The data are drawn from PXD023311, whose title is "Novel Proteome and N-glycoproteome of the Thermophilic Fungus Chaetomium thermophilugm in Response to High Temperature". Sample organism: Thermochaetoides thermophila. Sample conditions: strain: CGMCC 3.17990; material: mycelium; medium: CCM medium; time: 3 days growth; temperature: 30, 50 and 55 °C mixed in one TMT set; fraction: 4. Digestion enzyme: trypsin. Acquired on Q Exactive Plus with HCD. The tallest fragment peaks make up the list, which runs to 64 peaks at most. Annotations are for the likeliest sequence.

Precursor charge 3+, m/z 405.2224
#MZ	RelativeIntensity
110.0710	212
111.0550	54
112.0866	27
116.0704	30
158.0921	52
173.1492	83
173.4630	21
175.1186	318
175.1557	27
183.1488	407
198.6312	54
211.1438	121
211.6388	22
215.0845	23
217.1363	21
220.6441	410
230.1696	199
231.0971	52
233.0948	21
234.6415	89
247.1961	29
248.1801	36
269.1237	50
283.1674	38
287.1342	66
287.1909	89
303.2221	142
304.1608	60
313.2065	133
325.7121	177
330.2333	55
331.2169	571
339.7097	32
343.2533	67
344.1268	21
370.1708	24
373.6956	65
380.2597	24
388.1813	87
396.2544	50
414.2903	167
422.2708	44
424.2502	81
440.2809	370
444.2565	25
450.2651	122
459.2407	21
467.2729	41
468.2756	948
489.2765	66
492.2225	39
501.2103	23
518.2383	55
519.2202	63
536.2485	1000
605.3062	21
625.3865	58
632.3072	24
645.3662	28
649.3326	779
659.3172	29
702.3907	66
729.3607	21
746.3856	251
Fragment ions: 175.1186 (y1) | 304.1608 (y2) | 536.2485 (y4) | 649.3326 (y5) | 746.3856 (y6) | 373.6956 (y6++) | 331.2169 (b1) | 468.2756 (b2) | 234.6415 (b2++) | 283.1674 (b3++) | 339.7097 (b4++) | 158.0921 (y1-NH3) | 287.1342 (y2-NH3) | 388.1813 (y3-NH3) | 518.2383 (y4-H2O) | 519.2202 (y4-NH3) | 632.3072 (y5-NH3) | 729.3607 (y6-NH3) | 450.2651 (b2-H2O) | 303.2221 (a1) | 440.2809 (a2) | 183.1488 (internal-PL-CO) | 211.1438 (internal-PL) | 215.0845 (internal-MT-H2O) | 231.0971 (internal-TE) | 233.0948 (internal-MT) | 110.0710 (imm. H) | 112.0866 (imm. R-NH3) | 230.1696 (cleaved tag)
Proposed sequence: (+229.16)-THPLMTER
ID confidence: 0.99
Elemental formula: C49[13C]4H89N14[15N]O15S | Theoretical neutral mass: 1212.6488 Da | Bond coverage: 6 of 7 | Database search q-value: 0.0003 | Source protein: tRNA (adenine(58)-N(1))-methyltransferase non-catalytic subunit TRM6 (CTHT_0020790, G0S3F1) | Measured neutral mass: 1212.645 Da | Order not shown by the fragments: M5-T6